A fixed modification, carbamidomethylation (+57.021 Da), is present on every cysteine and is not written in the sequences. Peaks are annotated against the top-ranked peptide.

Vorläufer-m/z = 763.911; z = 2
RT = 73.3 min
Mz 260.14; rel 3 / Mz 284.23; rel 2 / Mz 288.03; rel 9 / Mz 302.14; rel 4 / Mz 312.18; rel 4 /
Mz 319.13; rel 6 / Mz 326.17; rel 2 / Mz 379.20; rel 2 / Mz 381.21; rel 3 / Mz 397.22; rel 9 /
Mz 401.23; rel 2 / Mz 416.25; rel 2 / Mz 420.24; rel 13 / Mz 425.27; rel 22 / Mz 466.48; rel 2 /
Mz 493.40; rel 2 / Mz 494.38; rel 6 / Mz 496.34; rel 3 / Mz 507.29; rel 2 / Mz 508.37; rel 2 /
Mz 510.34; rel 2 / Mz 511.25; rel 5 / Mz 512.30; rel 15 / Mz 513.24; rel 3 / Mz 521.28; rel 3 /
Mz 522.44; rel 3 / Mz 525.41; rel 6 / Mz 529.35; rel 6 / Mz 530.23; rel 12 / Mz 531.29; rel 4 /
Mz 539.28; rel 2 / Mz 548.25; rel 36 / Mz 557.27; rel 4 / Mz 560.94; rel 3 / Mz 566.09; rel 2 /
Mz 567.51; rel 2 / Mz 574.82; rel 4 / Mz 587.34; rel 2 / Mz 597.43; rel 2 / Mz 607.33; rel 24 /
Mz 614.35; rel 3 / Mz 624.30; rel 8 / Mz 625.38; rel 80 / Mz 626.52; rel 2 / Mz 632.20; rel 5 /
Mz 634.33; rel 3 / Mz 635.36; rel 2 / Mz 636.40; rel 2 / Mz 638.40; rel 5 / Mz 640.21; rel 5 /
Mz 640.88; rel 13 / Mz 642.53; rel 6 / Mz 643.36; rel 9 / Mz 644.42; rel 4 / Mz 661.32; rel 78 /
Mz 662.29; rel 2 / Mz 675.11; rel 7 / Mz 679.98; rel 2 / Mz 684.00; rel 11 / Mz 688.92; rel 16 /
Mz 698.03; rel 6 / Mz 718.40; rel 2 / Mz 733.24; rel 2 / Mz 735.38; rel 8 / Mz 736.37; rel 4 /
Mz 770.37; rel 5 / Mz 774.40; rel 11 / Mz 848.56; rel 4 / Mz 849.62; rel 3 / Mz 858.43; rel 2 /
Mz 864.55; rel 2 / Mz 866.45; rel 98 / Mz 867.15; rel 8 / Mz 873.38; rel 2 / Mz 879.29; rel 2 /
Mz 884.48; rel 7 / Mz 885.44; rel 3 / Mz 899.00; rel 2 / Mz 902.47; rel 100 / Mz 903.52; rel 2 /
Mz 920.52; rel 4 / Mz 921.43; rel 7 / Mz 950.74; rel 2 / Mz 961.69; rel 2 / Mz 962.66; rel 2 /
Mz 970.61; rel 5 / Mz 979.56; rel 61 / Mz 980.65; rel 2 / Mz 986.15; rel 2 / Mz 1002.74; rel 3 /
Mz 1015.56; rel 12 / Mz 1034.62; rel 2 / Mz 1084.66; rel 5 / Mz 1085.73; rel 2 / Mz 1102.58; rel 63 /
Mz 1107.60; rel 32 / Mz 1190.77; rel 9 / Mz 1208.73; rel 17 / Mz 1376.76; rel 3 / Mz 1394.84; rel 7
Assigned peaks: {"319.13": "y2+", "420.24": "y3+", "548.25": "y4+", "661.32": "y5+", "774.40": "y6+", "902.47": "y7+", "1015.56": "y8+", "1102.58": "y9+", "326.17": "b3+", "425.27": "b4+", "512.30": "b5+", "625.38": "b6+", "866.45": "b8+", "979.56": "b9+", "1107.60": "b10+", "1208.73": "b11+", "1394.84": "b12+", "302.14": "y2-NH3+", "530.23": "y4-H2O+", "643.36": "y5-H2O+", "884.48": "y7-H2O+", "1084.66": "y9-H2O+", "494.38": "b5-H2O+", "607.33": "b6-H2O+", "735.38": "b7-H2O+", "848.56": "b8-H2O+", "1190.77": "b11-H2O+", "1376.76": "b12-H2O+", "397.22": "a4+", "513.24": "b5+ isotope", "626.52": "b6+ isotope", "644.42": "y5-H2O+ isotope", "662.29": "y5+ isotope", "903.52": "y7+ isotope", "980.65": "b9+ isotope", "1085.73": "y9-H2O+ isotope"}
Candidates, best first:
* LDPVSLQILQTWN (prob. 0.99)
Formula: C70H111N17O21; Calculated monoisotopic mass: 1525.8140 Da; Share of listed intensity explained: 76%; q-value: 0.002; Measured neutral mass: 1525.807 Da; Order not shown by the fragments: L1-P3

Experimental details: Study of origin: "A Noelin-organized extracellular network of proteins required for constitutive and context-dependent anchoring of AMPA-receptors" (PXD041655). Species in the dataset: Mus musculus and Rattus norvegicus. Sample conditions: method: Orbitrap Elite, nanoLC-MS/MS, CID top-10, positive; genotype: wild type; treatment: affinity purification with anti-His-tag antibody. Protein cleavage by trypsin. Which fragmentation method? CID. Fragment m/z values are accurate only to about 0.5.